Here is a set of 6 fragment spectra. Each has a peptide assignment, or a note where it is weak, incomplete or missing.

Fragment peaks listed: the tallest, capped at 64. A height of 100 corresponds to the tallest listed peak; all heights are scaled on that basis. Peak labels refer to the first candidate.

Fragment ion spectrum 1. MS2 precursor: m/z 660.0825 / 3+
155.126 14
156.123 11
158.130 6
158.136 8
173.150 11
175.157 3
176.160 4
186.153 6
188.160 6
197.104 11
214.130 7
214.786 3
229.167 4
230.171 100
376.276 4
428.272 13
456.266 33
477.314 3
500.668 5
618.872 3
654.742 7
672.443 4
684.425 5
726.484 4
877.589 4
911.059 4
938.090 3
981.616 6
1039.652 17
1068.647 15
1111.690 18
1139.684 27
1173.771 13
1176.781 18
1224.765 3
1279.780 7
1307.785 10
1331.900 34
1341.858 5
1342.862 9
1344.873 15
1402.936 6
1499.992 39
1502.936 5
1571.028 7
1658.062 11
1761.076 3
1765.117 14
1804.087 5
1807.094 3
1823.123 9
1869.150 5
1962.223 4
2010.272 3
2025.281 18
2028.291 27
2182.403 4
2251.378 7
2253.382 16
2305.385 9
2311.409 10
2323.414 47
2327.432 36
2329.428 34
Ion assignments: 726.484 [y4]; 1765.117 [y12]; 214.130 [b2 +GR]; 1139.684 [b9]; 197.104 [b2-17]; 230.171 [tag ion]
Candidate: GRPAATEVK[TMT6plex]IPK[TMT6plex]PR
Estimated confidence: likely, 65%
Precursor neutral mass: 1977.226 Da

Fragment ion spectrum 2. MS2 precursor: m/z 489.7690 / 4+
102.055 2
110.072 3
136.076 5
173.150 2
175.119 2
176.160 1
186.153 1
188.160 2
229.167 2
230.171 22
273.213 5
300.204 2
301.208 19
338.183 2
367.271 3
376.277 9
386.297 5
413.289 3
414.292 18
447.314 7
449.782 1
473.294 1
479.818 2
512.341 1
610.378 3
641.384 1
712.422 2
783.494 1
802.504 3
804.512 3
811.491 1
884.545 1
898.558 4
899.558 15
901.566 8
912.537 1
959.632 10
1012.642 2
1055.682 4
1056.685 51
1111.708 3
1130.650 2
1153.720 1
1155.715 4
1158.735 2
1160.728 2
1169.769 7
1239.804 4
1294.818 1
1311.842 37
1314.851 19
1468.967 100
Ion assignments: 376.277 [y1 +K[TMT6plex]]; 447.314 [y2 +A]; 610.378 [y3 +Y]; 912.537 [b7]; 884.545 [a7]; 102.055 [immonium E]; 136.076 [immonium Y]; 230.171 [tag ion]
Candidate: TPGK[TMT6plex]EAVAM[Oxidation]ESYAK[TMT6plex]
Estimated confidence: toss-up, 55%
Precursor neutral mass: 1955.047 Da

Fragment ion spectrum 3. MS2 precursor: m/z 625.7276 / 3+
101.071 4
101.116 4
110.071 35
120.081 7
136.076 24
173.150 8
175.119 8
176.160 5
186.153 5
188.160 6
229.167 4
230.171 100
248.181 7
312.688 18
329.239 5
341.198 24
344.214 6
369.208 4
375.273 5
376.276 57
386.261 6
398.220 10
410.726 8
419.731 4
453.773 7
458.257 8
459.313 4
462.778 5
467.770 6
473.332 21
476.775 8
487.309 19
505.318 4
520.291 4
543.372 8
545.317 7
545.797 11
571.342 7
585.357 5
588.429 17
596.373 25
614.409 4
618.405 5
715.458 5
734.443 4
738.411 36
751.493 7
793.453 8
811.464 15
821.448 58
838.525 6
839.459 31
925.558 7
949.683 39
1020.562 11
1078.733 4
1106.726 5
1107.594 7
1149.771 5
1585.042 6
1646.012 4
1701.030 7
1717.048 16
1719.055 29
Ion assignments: 376.276 [y1 +K[TMT6plex]]; 505.318 [y2 +E]; 618.405 [y3 +L]; 344.214 [b1 +[TMT6plex]-N]; 458.257 [b2 +N]; 571.342 [b3 +L]; 487.309 [y2-18]; 230.171 [tag ion]
Candidate: [TMT6plex]-NNLLNTK[TMT6plex]LEK[TMT6plex] via the M+1 peak
Estimated confidence: likely, 80%
Precursor neutral mass: 1874.161 Da (M+1 peak)

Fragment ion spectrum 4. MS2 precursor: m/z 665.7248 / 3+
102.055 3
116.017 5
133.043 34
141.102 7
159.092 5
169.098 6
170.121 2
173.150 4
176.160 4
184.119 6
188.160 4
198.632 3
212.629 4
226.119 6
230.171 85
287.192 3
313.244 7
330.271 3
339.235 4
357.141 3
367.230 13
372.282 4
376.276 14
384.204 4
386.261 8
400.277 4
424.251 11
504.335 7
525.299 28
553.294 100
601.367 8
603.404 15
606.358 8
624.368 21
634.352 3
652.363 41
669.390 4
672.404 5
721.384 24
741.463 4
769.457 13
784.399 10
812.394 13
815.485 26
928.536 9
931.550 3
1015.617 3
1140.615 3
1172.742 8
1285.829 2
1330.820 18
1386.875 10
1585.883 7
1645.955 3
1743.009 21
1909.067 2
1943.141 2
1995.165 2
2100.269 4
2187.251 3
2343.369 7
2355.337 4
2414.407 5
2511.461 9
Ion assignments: -
Candidate: no confident match
Precursor neutral mass: 1994.153 Da

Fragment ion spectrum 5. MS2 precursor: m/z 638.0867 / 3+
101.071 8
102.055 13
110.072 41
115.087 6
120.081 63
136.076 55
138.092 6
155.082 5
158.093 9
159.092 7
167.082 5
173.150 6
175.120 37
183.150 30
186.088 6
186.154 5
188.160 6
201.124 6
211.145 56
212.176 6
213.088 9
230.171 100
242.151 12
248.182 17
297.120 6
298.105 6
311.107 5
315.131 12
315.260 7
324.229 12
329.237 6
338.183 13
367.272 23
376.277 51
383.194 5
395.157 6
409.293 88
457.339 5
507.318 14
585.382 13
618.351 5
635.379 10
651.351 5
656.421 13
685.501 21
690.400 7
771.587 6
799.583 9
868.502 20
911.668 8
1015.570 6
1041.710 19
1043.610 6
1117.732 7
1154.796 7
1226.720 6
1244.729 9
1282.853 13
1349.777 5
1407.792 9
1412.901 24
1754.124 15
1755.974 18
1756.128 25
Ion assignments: 175.120 [y1 +R]; 329.237 [b1 +[TMT6plex]-V]; 799.583 [b3 +K[TMT6plex]L]; 1041.710 [b5 +LE]; 1154.796 [b6 +L]; 1282.853 [b7 +Q]; 158.093 [y1-17]; 771.587 [a3]; 101.071 [immonium Q]; 102.055 [immonium E]; 230.171 [tag ion]
Candidate: [TMT6plex]-VK[TMT6plex]LLELQELVLR via the M+1 peak
Estimated confidence: likely, 65%
Precursor neutral mass: 1911.238 Da (M+1 peak)

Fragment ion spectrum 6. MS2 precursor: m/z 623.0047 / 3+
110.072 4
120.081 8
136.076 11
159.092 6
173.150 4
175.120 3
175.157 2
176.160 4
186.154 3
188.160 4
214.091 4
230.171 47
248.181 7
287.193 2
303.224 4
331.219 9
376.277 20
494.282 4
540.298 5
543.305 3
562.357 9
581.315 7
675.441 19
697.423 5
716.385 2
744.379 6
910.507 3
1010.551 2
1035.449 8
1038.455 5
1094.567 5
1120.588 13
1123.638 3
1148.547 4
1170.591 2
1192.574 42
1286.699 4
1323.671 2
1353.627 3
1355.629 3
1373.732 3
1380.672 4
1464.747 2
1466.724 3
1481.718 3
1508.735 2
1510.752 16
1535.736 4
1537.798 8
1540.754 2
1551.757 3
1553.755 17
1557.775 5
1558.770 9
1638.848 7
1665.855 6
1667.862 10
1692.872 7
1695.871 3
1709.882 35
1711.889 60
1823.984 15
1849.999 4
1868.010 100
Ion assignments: 376.277 [y1 +K[TMT6plex]]; 562.357 [y2 +W]; 675.441 [y3 +L]; 1010.551 [y6 +TPD[Cation:Na]]; 1123.638 [y7 +L]; 1286.699 [y8 +Y]; 1373.732 [y9 +S]; 331.219 [b1 +[TMT6plex]-T]; 494.282 [b2 +Y]; 581.315 [b3 +S]; 744.379 [b4 +Y]; 1192.574 [b8]; 303.224 [a1]; 716.385 [a4]; 136.076 [immonium Y]; 159.092 [immonium W]; 230.171 [tag ion]
Candidate: [TMT6plex]-TYSYLTPDLWK[TMT6plex], carrying a sodium ion in place of a proton (+21.982 Da) at an undetermined site
Estimated confidence: very likely, 90%
Precursor neutral mass: 1865.992 Da

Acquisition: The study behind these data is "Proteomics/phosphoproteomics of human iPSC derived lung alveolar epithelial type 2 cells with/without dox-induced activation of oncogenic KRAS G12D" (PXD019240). Species of origin: Homo sapiens. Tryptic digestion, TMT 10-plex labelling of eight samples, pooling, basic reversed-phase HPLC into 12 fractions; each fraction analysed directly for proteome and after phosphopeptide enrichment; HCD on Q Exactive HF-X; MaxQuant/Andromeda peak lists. Proteolytic enzyme: trypsin. Which instrument? Q Exactive HF-X. The peak lists were processed by MaxQuant, which moves fragments of known charge to their 1+ m/z.